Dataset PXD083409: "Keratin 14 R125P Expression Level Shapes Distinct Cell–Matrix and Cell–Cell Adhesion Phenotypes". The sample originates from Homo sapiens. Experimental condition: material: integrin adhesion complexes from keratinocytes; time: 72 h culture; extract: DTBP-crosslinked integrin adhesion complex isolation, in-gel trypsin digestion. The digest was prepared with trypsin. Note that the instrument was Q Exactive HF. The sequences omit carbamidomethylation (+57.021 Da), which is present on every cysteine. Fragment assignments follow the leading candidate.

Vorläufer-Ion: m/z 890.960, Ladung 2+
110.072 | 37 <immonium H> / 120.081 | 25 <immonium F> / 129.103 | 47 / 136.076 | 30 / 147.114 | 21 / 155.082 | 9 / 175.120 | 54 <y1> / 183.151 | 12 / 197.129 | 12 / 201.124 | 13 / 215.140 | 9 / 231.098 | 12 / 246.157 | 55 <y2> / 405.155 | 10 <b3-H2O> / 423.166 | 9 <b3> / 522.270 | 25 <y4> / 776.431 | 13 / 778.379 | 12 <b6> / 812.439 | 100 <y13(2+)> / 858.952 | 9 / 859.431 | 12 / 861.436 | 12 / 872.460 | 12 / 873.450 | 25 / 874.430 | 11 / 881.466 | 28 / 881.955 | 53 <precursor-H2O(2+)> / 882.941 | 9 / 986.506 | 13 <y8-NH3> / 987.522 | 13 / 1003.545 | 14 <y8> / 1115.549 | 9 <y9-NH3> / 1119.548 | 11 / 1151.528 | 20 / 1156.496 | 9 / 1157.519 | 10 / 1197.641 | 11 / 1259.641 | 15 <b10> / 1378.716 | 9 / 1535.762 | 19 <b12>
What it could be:
1. (ac)-DHQLLEPIRDFEAR (very weak, 35%)